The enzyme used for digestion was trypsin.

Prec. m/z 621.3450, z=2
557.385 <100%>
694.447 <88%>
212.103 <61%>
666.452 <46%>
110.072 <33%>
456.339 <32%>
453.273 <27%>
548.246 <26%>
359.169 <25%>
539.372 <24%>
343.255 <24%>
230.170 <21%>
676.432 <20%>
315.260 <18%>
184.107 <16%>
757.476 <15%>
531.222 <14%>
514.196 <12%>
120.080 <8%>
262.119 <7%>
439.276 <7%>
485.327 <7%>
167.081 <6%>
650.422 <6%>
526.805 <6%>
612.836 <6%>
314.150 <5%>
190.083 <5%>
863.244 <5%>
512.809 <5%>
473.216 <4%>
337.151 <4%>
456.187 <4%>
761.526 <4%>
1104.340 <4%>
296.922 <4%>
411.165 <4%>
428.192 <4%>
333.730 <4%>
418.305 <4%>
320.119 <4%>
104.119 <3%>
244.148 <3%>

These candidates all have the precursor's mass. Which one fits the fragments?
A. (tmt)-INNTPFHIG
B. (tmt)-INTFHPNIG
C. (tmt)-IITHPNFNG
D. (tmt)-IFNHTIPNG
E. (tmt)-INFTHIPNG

Answer: C

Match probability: 99%
Fragment ions:
ion	m/z
H immonium	110.072
F immonium	120.080
PN-CO internal	184.107
y2	190.083
PN internal	212.103
whole tag	230.170
NF internal	262.119
a1	315.260
y3-NH3	320.119
y3	337.151
b1	343.255
PNF internal	359.169
b6++	453.273
b2	456.339
PNFN internal	473.216
b7++	526.805
y5-NH3	531.222
b3-H2O	539.372
y5	548.246
b3	557.385
precursor-NH3++	612.836
a4	666.452
b4-H2O	676.432
b4	694.447